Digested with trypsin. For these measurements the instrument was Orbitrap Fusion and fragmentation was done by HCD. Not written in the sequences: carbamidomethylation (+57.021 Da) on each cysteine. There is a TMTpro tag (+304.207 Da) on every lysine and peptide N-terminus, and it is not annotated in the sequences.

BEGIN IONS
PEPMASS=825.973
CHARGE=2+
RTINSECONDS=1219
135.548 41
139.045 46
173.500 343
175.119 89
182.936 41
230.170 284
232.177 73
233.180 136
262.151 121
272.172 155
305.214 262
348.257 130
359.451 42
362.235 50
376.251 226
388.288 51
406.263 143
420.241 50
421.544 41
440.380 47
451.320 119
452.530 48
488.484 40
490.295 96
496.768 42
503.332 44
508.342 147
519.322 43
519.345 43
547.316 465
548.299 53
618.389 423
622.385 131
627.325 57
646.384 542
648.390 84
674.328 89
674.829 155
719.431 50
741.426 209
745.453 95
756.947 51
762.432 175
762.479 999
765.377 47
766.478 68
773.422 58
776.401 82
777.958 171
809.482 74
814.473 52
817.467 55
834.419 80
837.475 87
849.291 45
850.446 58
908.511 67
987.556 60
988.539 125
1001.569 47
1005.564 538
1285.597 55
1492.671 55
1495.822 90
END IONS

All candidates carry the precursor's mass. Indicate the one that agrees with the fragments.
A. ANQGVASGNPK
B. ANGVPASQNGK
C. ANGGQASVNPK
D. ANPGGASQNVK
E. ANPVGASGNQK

B fits best. Matching b and y ions: 4 for A, 11 for B, 4 for C, 3 for D and 6 for E.

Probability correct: 0.99
Fragment annotation: 451.32 -> y1, 508.34 -> y2, 622.39 -> y3, 837.48 -> y5, 908.51 -> y6, 1005.56 -> y7, 376.25 -> b1, 490.30 -> b2, 547.32 -> b3, 646.38 -> b4, 814.47 -> b6, 987.56 -> y7-H2O, 988.54 -> y7-NH3, 348.26 -> a1, 519.32 -> a3, 618.39 -> a4, 817.47 -> precursor-NH3++, 305.21 -> cleaved tag